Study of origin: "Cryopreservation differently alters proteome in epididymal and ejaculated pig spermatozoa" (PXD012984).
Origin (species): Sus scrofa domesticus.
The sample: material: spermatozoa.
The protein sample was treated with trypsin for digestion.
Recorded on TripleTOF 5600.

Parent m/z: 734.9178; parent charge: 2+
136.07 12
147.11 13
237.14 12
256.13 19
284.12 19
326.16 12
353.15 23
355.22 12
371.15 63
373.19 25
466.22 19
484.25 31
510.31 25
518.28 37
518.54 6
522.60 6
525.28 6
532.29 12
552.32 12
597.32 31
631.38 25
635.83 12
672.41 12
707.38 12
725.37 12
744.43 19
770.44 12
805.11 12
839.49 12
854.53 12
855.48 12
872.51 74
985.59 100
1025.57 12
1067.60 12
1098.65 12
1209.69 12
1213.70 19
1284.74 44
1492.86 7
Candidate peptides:
* SPADLIQLIEELK | 0.99
PTMs: none; Molecular formula: C66H113N15O22; Mass error: +1.8 ppm; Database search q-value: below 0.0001; Order not fixed by the main ion series: S1-P2, E10-L12
Assigned peaks: 147.11 y1, 256.13 b3, 284.12 int. PAD, 353.15 b4-H2O, 371.15 b4, 484.25 b5, 518.28 y4, 597.32 b6, 631.38 y5, 707.38 b7-H2O, 725.37 b7, 855.48 y7-NH3, 872.51 y7, 985.59 y8, 1213.70 y10, 1284.74 y11